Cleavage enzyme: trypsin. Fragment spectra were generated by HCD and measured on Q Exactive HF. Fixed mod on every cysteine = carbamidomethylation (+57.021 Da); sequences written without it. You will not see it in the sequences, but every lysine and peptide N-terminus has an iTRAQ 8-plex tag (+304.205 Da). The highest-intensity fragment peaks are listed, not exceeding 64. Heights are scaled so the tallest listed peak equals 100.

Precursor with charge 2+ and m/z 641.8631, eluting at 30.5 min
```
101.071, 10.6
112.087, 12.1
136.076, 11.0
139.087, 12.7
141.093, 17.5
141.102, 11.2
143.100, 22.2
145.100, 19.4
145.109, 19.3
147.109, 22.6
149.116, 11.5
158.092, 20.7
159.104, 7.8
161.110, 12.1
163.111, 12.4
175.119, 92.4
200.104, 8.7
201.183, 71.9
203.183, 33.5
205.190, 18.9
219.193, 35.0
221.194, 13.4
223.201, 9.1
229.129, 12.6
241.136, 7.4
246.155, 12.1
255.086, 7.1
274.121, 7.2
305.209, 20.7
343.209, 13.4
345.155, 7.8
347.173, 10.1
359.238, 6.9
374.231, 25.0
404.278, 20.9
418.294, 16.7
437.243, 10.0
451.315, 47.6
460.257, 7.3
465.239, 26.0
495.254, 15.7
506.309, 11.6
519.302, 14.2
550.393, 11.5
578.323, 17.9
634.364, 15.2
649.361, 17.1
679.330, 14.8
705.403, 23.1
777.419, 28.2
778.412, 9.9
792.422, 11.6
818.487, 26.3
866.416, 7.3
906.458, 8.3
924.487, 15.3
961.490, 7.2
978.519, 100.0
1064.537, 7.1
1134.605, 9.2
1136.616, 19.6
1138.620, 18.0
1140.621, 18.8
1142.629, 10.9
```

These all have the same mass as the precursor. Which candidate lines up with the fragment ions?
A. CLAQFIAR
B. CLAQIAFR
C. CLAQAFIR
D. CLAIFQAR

Answer A: CLAQFIAR. b and y ions matched to peaks: 12 for A, 9 for B, 9 for C and 8 for D.

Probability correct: 99%
Annotation:
175.119  y1
777.419  b4
818.487  y7
465.239  b1
705.403  y6
305.209  tag ion
158.092  y1-NH3
578.323  b2
649.361  b3
924.487  b5
634.364  y5
229.129  y2-NH3
112.087  R-NH3 immonium
246.155  y2
506.309  y4
101.071  Q immonium
347.173  int. AQF
437.243  a1
359.238  y3